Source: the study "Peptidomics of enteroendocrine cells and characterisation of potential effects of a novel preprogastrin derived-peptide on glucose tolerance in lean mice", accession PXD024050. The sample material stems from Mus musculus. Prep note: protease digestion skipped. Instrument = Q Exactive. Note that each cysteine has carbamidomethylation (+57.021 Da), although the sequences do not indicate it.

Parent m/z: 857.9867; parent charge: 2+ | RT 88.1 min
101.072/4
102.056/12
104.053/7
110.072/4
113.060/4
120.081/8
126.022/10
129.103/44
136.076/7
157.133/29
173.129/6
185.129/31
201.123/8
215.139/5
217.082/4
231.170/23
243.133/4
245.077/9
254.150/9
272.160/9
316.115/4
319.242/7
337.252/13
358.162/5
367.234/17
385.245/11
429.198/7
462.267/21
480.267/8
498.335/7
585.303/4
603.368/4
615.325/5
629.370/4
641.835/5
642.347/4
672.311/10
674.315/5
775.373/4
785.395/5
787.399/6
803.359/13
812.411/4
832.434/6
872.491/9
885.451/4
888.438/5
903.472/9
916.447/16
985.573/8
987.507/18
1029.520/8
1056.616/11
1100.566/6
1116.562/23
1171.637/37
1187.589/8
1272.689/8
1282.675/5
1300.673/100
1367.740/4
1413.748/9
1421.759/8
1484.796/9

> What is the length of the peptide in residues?
It contains 16 residues.

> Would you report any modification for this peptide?
No reportable modification.

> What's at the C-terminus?
Valine, symbol V.

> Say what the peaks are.
- 231.170: y2 +LV
- 185.129: b2 +AI
- 272.160: b3 +S
- 385.245: b4 +I
- 498.335: b5 +L
- 629.370: b6 +M
- 872.491: b8 +KD
- 985.573: b9 +L
- 1056.616: b10 +A
- 1171.637: b11 +D
- 1300.673: b12 +E
- 1413.748: b13 +L
- 1484.796: b14 +A
- 254.150: b3-H2O
- 367.234: b4-H2O
- 1282.675: b12-H2O
- 641.835: b12-H2O^2+
- 157.133: a2
- 1272.689: a12
- 173.129: internal IS-CO
- 201.123: internal IS
- 215.139: internal EL-CO
- 217.082: internal DE-CO
- 243.133: internal EL
- 245.077: internal DE
- 316.115: internal ADE
- 358.162: internal DEL
- 429.198: internal LADE
- 102.056: immonium E
- 104.053: immonium M

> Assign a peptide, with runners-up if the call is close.
1) AISILMKDLADELALV: near certain, 99%

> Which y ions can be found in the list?
y2.